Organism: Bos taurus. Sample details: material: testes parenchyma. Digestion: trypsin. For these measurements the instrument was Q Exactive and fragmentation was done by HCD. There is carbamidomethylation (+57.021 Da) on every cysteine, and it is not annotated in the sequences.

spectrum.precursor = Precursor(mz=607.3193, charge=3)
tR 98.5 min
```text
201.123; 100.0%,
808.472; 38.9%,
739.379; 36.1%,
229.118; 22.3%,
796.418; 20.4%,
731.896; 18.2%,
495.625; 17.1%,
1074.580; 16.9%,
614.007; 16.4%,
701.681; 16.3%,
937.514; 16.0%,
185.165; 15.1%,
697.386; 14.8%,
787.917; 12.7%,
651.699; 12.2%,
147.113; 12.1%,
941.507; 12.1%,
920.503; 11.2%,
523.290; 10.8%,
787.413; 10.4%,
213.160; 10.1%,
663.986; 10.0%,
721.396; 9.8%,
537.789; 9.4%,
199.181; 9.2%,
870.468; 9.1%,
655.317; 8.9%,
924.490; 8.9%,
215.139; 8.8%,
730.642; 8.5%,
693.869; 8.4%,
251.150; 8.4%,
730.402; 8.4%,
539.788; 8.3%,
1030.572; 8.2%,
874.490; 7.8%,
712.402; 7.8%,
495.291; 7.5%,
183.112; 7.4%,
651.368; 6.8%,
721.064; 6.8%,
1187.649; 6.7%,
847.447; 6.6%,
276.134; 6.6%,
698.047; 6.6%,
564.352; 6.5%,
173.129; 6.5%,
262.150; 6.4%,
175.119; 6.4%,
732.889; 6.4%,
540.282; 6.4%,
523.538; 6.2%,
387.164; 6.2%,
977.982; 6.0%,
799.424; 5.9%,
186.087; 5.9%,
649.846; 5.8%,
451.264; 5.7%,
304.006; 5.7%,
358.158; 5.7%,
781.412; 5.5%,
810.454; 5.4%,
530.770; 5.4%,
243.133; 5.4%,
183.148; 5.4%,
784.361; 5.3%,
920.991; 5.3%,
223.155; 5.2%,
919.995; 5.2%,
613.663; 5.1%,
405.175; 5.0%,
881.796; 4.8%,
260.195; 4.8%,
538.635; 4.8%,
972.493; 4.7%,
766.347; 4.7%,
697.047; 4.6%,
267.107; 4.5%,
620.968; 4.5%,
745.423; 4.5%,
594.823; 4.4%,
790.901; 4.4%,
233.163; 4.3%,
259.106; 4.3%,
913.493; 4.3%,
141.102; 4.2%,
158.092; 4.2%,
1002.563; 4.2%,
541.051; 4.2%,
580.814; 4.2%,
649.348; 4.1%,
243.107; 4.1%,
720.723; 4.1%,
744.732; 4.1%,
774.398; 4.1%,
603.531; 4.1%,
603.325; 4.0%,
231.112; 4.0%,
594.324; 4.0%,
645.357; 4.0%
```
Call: DLEFQLHEPFLLYR - almost certain
Calculated mass: 1818.9305 Da; Precursor error: +3.1 ppm; Bonds covered: 9 of 13; From protein: 5'-(N(7)-methylguanosine 5'-triphospho)-[mRNA] hydrolase (DCP1A, A7MAZ9); Residues: 85-98; Observed mass: 1818.936 Da; Stretches of unproven order: D1-L2, F4-Q5, P9-F10, L12-Y13
Marked peaks: [(158.092, "y1-17"), (175.119, "y1"), (201.123, "a2"), (229.118, "b2"), (358.158, "b3"), (387.164, "internal-EFQ-18"), (405.175, "internal-EFQ"), (451.264, "y3"), (537.789, "y8^2"), (564.352, "y4"), (594.324, "y9^2"), (594.823, "y9^2 13C"), (649.348, "y10-18^2"), (649.846, "y10-17^2"), (731.896, "y11^2"), (732.889, "b12-18^2"), (787.413, "y12-18^2"), (787.917, "y12-18^2 13C"), (796.418, "y12^2"), (808.472, "y6"), (937.514, "y7"), (1074.580, "y8"), (1187.649, "y9")]